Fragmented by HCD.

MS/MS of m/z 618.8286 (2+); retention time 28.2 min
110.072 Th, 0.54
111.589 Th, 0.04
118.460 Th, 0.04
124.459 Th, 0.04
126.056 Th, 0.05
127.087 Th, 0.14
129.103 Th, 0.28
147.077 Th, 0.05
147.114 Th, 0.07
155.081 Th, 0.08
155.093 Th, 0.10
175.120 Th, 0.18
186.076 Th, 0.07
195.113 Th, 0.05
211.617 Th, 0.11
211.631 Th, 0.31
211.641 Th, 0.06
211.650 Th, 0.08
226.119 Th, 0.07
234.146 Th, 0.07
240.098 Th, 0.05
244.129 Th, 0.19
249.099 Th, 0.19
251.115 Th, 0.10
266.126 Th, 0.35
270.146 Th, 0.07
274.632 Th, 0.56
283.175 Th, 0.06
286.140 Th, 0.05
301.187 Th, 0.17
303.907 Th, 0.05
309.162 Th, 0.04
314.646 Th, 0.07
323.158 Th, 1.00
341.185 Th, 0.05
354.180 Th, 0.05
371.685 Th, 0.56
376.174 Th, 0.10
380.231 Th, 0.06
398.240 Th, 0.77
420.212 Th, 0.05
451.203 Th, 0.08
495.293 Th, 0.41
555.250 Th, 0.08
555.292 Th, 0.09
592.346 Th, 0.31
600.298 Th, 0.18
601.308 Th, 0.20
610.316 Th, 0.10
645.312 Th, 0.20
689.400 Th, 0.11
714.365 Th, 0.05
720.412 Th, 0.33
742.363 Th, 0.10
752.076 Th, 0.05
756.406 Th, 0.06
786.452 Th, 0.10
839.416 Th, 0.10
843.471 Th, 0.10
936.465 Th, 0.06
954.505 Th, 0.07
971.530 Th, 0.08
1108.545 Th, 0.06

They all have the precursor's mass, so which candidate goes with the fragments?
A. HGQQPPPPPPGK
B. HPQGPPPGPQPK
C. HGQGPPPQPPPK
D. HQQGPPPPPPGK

D, namely HQQGPPPPPPGK. The matched b and y ions number 15 for A, 2 for B, 1 for C and 18 for D.

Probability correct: 99%
Annotated peaks:
y1: 147.114
y3: 301.187
y4: 398.240
y5: 495.293
y6: 592.346
y7: 689.400
y8: 786.452
y9: 843.471
y10: 971.530
b2: 266.126
b4: 451.203
b6: 645.312
b6 2+: 323.158
b7: 742.363
b7 2+: 371.685
b8: 839.416
b8 2+: 420.212
b9: 936.465
y1-H2O: 129.103
y3-H2O: 283.175
y4-H2O: 380.231
y10-NH3: 954.505
b2-NH3: 249.099
b3-H2O: 376.174
b6-NH3 2+: 314.646
a7: 714.365
p-NH3 2+: 610.316
internal-GP-CO: 127.087
internal-GP: 155.081
internal-PP: 195.113
immonium H: 110.072